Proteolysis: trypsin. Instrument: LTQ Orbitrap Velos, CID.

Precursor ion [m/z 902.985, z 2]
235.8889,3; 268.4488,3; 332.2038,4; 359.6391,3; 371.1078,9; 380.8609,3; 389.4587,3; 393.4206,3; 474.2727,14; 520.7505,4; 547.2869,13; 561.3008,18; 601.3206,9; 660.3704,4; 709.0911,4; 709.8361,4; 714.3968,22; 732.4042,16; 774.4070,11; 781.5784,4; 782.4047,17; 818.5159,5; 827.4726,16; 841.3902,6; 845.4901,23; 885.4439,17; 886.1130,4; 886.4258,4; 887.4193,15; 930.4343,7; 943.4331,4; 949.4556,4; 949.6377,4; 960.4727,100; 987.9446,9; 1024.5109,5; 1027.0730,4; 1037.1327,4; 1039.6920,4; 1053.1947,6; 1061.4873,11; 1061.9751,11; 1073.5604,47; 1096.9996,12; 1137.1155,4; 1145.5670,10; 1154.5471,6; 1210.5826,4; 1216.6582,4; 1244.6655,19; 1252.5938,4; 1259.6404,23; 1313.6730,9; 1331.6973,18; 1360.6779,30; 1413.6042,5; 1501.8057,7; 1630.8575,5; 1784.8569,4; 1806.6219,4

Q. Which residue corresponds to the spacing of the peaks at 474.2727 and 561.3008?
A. The gap is 87.0281, which matches serine (S), residue mass 87.0320.

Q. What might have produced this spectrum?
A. FALITWIGENVSGLQ[Deamidated]R (95%)

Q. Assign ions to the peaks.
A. y9 960.4727 | y10 1073.5604 | y12 1360.6779 | y11 1259.6404 | b7 845.4901 | b6-H2O 714.3968 | b11 1244.6655 | b12 1331.6973 | y5 561.3008 | y8-H2O 885.4439 | b6 732.4042 | b7-H2O 827.4726 | y4 474.2727 | y7 774.4070 | b12-H2O 1313.6730 | b14 1501.8057 | b15 1630.8575 | y8-NH3 886.4258 | y6 660.3704 | y9-NH3 943.4331